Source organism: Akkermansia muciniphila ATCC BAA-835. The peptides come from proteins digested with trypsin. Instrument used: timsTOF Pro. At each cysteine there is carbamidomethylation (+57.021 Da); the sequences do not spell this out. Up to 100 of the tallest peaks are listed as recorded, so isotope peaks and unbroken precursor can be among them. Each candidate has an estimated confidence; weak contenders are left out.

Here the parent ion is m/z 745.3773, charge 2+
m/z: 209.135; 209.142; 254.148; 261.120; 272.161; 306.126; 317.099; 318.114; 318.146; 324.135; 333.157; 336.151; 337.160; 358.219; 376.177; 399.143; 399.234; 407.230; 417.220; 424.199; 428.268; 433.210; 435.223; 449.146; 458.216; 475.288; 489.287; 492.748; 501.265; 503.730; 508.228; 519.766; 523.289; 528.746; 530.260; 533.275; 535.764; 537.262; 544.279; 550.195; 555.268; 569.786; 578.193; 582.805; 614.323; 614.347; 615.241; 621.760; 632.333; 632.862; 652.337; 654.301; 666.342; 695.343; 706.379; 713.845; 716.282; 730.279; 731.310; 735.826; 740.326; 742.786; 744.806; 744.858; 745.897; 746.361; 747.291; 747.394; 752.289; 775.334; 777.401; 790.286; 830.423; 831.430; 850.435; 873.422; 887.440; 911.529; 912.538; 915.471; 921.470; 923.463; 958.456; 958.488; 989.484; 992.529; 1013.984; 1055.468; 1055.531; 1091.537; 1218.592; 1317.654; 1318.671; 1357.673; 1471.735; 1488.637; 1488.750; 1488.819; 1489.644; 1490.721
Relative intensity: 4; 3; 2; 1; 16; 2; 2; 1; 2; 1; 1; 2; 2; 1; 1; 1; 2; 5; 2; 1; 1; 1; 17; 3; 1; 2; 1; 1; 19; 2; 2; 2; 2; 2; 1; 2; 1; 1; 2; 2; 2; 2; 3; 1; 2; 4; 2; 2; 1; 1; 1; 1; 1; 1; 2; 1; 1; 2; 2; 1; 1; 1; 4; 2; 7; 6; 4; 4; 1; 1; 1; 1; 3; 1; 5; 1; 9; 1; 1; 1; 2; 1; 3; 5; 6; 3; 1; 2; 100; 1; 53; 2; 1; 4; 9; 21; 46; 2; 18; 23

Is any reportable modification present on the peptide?
No, none to report.

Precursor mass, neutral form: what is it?
1488.740 Da, from (m/z − 1.00728) × 2.

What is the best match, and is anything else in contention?
TAVYPAGSELPAADK
How sure: high, 99%

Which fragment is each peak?
y5	501.27
y6	614.35
y8	830.42
y9	887.44
y10	958.49
y11	1055.53
y12	1218.59
y13	1317.65
b3	272.16
b4	435.22
b10	989.48
y11-NH3 2+	519.77
b3-H2O	254.15
b4-H2O	417.22
a4	407.23
int(YP)	261.12
y8 M+1	831.43

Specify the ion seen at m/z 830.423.
m/z 830.423: y8, the last 8 residues (SELPAADK), charge 1+.